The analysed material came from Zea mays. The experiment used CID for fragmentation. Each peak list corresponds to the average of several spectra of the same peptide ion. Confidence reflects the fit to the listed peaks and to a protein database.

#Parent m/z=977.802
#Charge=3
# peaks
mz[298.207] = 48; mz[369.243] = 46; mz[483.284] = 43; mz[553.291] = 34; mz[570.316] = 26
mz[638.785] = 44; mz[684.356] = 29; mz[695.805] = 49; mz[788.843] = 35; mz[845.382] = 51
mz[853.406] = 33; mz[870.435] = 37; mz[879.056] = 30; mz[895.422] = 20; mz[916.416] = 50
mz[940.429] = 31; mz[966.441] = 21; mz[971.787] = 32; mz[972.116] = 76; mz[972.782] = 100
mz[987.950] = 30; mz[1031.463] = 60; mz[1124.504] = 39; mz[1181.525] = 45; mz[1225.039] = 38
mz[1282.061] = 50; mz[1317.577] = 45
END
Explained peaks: y10++ at 638.785; y11++ at 695.805; y12++ at 788.843; y13++ at 845.382; y16++ at 987.950; y17++ at 1031.463; y18++ at 1124.504; y19++ at 1181.525; y20++ at 1225.039; y21++ at 1282.061; y22++ at 1317.577; y23+++ at 916.416; b3 at 298.207; b4 at 369.243; b5 at 483.284; b6 at 570.316; b7 at 684.356; b8 at 870.435; b6-NH3 at 553.291; b8-NH3 at 853.406; precursor-H2O+++ at 971.787; precursor-NH3+++ at 972.116
Best candidate: IAIANSNWSDAVLWNPHLQMEAC(cam)YK - 0.90
Molecular formula: C131H195N35O38S2; Monoisotopic mass: 2930.3844 Da; Cleavages seen: 12 of 24